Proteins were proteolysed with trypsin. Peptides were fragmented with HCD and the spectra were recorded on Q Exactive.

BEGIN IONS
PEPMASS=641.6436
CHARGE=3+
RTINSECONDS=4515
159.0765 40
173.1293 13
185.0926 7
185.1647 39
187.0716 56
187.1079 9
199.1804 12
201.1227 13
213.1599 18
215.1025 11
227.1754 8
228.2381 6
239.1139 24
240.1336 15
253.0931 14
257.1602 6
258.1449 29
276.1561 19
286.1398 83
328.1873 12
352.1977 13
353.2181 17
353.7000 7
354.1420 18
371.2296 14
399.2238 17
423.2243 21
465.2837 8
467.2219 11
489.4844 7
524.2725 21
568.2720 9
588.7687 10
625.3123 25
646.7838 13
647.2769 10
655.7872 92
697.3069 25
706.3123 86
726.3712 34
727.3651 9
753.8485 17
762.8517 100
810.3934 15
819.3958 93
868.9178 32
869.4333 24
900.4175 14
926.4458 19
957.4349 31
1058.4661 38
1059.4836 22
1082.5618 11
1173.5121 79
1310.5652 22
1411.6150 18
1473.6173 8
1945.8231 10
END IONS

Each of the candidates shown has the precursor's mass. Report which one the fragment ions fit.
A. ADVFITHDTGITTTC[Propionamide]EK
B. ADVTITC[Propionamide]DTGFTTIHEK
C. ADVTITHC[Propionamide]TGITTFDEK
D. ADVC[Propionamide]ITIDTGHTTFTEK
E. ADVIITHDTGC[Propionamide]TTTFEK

E: ADVIITHDTGC[Propionamide]TTTFEK. Matches (b and y ions) = 6 for A, 6 for B, 6 for C, 9 for D and 18 for E.

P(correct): 90%
Peak assignments: 159.0765 (a_2), 185.1647 (VI-CO internal), 187.0716 (b_2), 187.1079 (DV-CO internal), 199.1804 (II-CO internal), 213.1599 (VI internal), 215.1025 (DV internal), 227.1754 (II internal), 239.1139 (TH internal), 253.0931 (HD internal), 258.1449 (a_3), 276.1561 (y_2), 286.1398 (b_3), 328.1873 (DVI internal), 352.1977 (ITH internal), 354.1420 (THD internal), 371.2296 (a_4), 399.2238 (b_4), 423.2243 (y_3), 465.2837 (IITH internal), 467.2219 (ITHD internal), 524.2725 (y_4), 625.3123 (y_5), 646.7838 (y_11-H2O++), 647.2769 (y_11-NH3++), 655.7872 (y_11++), 697.3069 (y_12-H2O++), 706.3123 (y_12++), 726.3712 (y_6), 753.8485 (y_13-H2O++), 762.8517 (y_13++), 810.3934 (y_14-H2O++), 819.3958 (y_14++), 900.4175 (y_7), 926.4458 (y_16++), 957.4349 (y_8), 1173.5121 (y_10), 1310.5652 (y_11), 1411.6150 (y_12)